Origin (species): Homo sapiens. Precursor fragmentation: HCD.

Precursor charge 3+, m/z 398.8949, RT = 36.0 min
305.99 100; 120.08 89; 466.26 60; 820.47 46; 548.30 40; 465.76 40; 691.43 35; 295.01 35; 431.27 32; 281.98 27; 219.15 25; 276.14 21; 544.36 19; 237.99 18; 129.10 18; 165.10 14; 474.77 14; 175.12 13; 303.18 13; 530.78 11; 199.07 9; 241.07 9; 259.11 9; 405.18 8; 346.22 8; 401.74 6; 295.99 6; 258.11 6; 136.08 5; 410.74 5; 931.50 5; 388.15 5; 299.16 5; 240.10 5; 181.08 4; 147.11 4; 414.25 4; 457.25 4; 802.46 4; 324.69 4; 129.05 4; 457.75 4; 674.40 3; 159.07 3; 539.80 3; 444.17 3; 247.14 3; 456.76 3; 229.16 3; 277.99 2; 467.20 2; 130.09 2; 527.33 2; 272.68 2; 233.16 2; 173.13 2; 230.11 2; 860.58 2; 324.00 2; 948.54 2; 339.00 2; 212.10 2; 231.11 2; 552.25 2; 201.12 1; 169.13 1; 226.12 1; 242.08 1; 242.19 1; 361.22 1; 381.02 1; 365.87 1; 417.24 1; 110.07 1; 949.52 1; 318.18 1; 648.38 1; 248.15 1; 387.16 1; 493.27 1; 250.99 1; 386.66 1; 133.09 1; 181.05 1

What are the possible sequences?
VFQEFIQKR
Confidence: almost certain

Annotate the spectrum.
120.08 immonium F; 175.12 y1; 219.15 a2; 230.11 internal QE-CO; 240.10 internal QE-H2O; 247.14 b2; 258.11 internal QE; 272.68 y4++; 276.14 internal FQ; 346.22 y5++; 365.87 y8+++; 401.74 y6-H2O++; 405.18 internal FQE; 410.74 y6++; 414.25 y3-NH3; 431.27 y3; 465.76 y7-H2O++; 466.26 y7-NH3++; 474.77 y7++; 527.33 y4-NH3; 544.36 y4; 548.30 y8++; 552.25 internal FQEF; 674.40 y5-NH3; 691.43 y5; 802.46 y6-H2O; 820.47 y6; 931.50 y7-NH3